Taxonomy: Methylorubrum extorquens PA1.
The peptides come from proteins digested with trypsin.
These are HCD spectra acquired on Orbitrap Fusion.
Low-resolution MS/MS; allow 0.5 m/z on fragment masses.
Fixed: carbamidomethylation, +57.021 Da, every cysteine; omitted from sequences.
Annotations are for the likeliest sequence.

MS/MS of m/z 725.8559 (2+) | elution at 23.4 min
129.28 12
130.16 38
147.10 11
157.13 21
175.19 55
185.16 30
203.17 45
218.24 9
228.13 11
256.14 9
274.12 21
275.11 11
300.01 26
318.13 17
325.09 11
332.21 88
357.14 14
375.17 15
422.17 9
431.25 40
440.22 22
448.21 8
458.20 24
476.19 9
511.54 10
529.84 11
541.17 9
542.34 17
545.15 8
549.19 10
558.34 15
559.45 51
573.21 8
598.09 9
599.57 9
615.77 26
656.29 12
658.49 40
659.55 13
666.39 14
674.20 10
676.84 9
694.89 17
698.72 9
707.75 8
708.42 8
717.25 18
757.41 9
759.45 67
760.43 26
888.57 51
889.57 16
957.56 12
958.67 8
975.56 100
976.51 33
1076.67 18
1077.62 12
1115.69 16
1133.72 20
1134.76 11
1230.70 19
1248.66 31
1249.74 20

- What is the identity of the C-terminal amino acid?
  K, that is, lysine.

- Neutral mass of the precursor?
  1449.697 Da, from (m/z − 1.00728) × 2.

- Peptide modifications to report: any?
  Modifications to report: none.

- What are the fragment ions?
  130.16: y1-NH3, 147.10: y1, 175.19: a2, 185.16: b2-H2O, 203.17: b2, 218.24: y2, 318.13: b3, 332.21: y4, 357.14: b4-H2O, 375.17: b4, 431.25: y5, 448.21: a5, 458.20: b5-H2O, 476.19: b5, 542.34: y6-NH3, 559.45: y6, 658.49: y7, 659.55: y7 13C, 759.45: y8, 760.43: y8 13C, 888.57: y9, 889.57: y9 13C, 957.56: y10-H2O, 958.67: y10-H2O 13C, 975.56: y10, 976.51: y10 13C, 1076.67: y11, 1077.62: y11 13C, 1133.72: y12, 1134.76: y12 13C, 1230.70: y13-H2O, 1248.66: y13, 1249.74: y13 13C

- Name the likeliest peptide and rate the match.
  TTDGTSETVQVGGAK
Match confidence: 0.99
Not ruled out: none

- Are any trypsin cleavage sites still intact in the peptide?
  None.

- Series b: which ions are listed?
  b2, b3, b4 and b5.

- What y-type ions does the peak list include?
  y1, y2, y4, y5, y6, y7, y8, y9, y10, y11, y12 and y13.

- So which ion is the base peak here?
  At m/z 975.56: y10, corresponding to the last 10 residues (SETVQVGGAK), charge 1+.